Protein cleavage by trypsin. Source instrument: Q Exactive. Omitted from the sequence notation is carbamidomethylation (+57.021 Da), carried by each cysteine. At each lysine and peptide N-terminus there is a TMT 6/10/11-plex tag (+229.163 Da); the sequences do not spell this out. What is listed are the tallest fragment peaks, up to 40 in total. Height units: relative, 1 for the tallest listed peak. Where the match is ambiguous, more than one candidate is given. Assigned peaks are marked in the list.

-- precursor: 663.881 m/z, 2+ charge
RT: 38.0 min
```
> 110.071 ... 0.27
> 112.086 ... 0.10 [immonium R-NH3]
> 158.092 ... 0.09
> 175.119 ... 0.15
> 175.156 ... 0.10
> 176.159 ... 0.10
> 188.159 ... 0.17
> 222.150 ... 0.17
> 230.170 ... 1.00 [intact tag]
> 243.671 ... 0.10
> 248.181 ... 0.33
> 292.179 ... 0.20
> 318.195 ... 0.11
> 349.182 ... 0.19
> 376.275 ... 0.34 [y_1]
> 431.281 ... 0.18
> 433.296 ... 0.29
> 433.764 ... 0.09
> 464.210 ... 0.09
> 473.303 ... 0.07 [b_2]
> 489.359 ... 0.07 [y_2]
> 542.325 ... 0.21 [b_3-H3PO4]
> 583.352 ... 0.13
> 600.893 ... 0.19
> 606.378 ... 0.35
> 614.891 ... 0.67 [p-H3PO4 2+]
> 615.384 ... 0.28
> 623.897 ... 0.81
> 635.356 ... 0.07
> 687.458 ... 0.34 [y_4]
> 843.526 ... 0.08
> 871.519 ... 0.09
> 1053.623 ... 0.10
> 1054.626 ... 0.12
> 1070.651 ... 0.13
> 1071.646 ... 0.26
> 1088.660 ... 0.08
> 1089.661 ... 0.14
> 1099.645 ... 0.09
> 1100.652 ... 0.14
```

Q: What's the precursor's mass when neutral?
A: 1325.747 Da, where the mass equals 2 times (m/z − 1.00728).

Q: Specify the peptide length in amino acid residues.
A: The peptide is 7 residues long.

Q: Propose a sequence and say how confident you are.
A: SRS(ph)PTIK - confident, 98%